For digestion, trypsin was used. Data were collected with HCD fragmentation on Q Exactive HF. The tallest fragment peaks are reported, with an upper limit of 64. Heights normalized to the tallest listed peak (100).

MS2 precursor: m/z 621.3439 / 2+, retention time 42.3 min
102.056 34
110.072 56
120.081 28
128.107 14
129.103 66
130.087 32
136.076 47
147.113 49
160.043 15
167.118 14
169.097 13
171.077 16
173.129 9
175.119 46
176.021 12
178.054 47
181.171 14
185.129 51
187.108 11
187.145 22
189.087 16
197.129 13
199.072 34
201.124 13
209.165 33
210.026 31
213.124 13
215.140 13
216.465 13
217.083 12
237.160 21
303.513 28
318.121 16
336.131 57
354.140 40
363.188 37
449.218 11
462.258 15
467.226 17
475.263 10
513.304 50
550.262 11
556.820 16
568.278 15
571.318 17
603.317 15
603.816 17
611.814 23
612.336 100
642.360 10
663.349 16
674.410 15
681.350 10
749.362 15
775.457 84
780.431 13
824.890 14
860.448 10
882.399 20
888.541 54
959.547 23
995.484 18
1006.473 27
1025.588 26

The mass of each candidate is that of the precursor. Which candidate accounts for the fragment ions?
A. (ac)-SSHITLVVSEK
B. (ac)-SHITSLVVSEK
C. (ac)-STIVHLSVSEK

It is A, (ac)-SSHITLVVSEK. Looking at matched b and y ions, we get 15 for A, 8 for B and 5 for C.

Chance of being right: 0.85
Peak identities:
102.056: a1
110.072: imm. H
129.103: y1-H2O
130.087: y1-NH3
147.113: y1
169.097: internal VS-H2O
187.108: internal VS
187.145: internal IT-CO
189.087: a2
197.129: internal IT-H2O
199.072: b2-H2O
215.140: internal IT
217.083: b2
336.131: b3-H2O
354.140: b3
363.188: y3
449.218: b4-H2O
462.258: y4
467.226: b4
513.304: y9++
550.262: b5-H2O
556.820: y10++
568.278: b5
612.336: p-H2O++
663.349: b6-H2O
674.410: y6
681.350: b6
775.457: y7
780.431: b7
888.541: y8
1025.588: y9